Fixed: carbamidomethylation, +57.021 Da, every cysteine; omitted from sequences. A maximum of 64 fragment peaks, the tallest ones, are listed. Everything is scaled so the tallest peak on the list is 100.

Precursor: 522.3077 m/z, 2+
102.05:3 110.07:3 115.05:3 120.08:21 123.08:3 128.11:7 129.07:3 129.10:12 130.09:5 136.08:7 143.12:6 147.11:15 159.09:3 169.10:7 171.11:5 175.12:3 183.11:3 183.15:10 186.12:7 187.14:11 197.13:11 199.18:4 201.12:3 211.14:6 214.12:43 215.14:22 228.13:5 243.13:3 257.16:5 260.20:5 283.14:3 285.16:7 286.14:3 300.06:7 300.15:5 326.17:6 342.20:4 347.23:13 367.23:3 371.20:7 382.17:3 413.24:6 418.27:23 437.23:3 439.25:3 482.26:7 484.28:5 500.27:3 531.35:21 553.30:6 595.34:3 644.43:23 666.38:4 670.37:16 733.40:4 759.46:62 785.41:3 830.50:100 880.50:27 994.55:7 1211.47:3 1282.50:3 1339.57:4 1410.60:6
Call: GGVADLIASIK - secure
Mods: none
Chemical formula: C46H82N12O15
Matched intensity: 59%
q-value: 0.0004
Precursor neutral mass: 1042.601 Da
Peak labels: y8 at 830.50, y7 at 759.46, b3 at 214.12, y4 at 418.27, y6 at 644.43, y5 at 531.35, y1 at 147.11, y3 at 347.23, y1-H2O at 129.10, b4 at 285.16, a3 at 186.12, internal-ADLI at 413.24, internal-VA-CO at 143.12, y1-NH3 at 130.09, internal-VA at 171.11, internal-GVA at 228.13, internal-ADL at 300.15, y2 at 260.20, a4 at 257.16, internal-DLI at 342.20, internal-SI-H2O at 183.11, internal-VAD at 286.14, b2 at 115.05, b5-H2O at 382.17, internal-SI at 201.12

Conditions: The material is from Nicotiana benthamiana. Recorded for this sample: material: leaf nuclear fractions and isolated Cajal bodies; extract: fluorescence-activated sorted nuclei and particles, crosslink reversed; method: label-free, Orbitrap Exploris 480, top20 HCD; pooled peak list. Proteolysis was carried out with trypsin. Multiply charged fragments may be listed at their singly charged m/z, since the data were charge-deconvoluted.